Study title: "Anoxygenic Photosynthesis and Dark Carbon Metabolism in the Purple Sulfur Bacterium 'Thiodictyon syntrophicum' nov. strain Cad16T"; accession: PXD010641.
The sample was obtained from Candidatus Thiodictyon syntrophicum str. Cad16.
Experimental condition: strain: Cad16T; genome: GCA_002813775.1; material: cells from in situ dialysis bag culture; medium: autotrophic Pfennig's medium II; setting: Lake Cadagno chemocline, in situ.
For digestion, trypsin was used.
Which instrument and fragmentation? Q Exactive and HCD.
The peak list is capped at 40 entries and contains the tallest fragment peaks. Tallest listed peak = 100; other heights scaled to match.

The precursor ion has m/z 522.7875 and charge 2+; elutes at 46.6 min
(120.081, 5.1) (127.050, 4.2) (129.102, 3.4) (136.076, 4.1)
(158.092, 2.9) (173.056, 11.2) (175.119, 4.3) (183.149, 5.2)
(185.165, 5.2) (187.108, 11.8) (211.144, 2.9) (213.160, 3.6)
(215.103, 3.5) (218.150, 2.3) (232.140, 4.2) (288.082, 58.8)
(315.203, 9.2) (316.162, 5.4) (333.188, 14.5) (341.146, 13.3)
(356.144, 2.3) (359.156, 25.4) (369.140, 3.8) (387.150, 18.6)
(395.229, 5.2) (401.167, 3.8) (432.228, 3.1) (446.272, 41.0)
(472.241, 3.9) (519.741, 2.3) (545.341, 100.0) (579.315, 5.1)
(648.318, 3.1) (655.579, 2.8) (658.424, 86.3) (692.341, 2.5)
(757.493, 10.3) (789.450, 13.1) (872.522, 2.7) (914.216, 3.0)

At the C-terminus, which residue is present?
R = arginine.

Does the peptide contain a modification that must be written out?
No modification to report.

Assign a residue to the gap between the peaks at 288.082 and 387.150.
Gap 99.068: valine (V), residue mass 99.068.

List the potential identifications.
GDDVIVITGR
Chance of being right: 0.99
Close rivals: none

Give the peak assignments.
158.092 (y1-NH3), 173.056 (b2), 175.119 (y1), 185.165 (internal VI-CO), 187.108 (internal DV-CO), 213.160 (internal VI), 215.103 (internal DV), 232.140 (y2), 288.082 (b3), 316.162 (y3-NH3), 333.188 (y3), 359.156 (a4), 369.140 (b4-H2O), 387.150 (b4), 446.272 (y4), 545.341 (y5), 658.424 (y6), 757.493 (y7), 872.522 (y8)